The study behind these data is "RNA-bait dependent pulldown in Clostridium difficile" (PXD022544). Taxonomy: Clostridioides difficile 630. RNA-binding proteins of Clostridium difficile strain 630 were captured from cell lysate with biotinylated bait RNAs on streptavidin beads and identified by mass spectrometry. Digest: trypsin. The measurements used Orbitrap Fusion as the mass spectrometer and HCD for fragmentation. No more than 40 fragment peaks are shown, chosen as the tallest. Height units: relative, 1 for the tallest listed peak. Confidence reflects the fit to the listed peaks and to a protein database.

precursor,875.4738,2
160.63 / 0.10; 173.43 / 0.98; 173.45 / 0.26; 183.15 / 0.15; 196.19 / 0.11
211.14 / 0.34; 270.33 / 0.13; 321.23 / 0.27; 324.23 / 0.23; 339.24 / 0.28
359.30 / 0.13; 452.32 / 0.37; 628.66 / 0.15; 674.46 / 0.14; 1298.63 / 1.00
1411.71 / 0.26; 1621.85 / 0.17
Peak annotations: 183.15 internal PI-28, 211.14 internal PI, 321.23 b3-18, 339.24 b3, 452.32 b4, 1298.63 y11, 1411.71 y12, 1621.85 y14
Peptide: KPILPSEEEIEVNPR 0.60
Measured neutral mass: 1748.933 Da